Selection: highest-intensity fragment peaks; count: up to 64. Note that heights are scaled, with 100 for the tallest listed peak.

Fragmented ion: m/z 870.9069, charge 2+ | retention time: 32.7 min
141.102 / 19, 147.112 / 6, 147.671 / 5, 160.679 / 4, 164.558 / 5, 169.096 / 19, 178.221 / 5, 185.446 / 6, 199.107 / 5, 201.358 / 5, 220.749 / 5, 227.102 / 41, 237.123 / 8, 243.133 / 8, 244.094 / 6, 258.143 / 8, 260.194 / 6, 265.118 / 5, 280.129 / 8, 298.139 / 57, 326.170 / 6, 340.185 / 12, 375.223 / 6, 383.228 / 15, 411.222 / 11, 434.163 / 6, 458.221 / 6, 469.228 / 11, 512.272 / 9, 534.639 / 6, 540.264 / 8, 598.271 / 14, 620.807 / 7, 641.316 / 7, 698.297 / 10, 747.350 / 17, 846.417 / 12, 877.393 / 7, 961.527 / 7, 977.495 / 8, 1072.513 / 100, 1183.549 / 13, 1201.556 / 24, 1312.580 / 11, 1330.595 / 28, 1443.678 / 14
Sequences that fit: {"APEIEEPEVNEEVEK": "99%"}
Calculated monoisotopic mass: 1739.8101 Da
Mass error: -6.3 ppm
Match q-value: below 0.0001
Species: Flavobacterium johnsoniae
Observed mass: 1739.799 Da
Fragment assignments: 147.112 is y1, 375.223 is y3, 747.350 is y6, 846.417 is y7, 1072.513 is y9, 1201.556 is y10, 1330.595 is y11, 1443.678 is y12, 169.096 is b2, 298.139 is b3, 411.222 is b4, 540.264 is b5, 258.143 is y2-H2O, 1183.549 is y10-H2O, 1312.580 is y11-H2O, 280.129 is b3-H2O, 877.393 is b8-H2O, 141.102 is a2, 383.228 is a4, 512.272 is a5, 199.107 is internal PE-CO, 227.102 is internal PE, 243.133 is internal EI, 244.094 is internal NE, 326.170 is internal PEV, 340.185 is internal PEI, 469.228 is internal PEIE, 598.271 is internal PEIEE, 698.297 is internal PEVNEE

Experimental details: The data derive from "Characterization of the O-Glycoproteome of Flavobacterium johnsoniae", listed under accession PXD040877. This sample is of Flavobacterium johnsoniae UW101 origin. Sample details: strain: UW101; extract: SDS-PAGE gel bands, trypsin digest. Enzyme used for proteolysis: trypsin. Spectra were acquired on Orbitrap Fusion Lumos.